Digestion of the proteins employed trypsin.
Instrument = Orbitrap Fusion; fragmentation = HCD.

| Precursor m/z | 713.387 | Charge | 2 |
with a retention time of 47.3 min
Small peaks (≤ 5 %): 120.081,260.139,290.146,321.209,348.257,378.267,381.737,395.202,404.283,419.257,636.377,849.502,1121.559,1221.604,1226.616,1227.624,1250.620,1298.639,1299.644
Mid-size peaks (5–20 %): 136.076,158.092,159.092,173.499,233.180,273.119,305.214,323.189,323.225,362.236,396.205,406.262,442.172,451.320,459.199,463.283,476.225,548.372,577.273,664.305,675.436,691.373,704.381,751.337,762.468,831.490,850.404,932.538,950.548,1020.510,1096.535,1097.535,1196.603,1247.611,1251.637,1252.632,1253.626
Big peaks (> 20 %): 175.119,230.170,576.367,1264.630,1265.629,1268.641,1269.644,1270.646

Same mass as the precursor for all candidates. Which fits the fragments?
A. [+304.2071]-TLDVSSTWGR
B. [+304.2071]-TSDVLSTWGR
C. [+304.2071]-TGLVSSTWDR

[+304.2071]-TGLVSSTWDR, choice C. Ion types: b and y; matched: 4 for A, 4 for B and 15 for C.

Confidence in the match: 0.99
Fragment annotation: 175.119 is y1, 576.367 is b3, 159.092 is imm. W, 675.436 is b4, 305.214 is whole tag, 1020.510 is y9, 406.262 is b1, 704.381 is p-H2O(2+), 463.283 is b2, 762.468 is b5, 751.337 is y6, 459.199 is y3-NH3, 548.372 is a3, 273.119 is y2-NH3, 158.092 is y1-NH3, 850.404 is y7, 476.225 is y3, 932.538 is b7-H2O, 577.273 is y4, 664.305 is y5, 831.490 is b6-H2O, 950.548 is b7, 849.502 is b6, 378.267 is a1, 290.146 is y2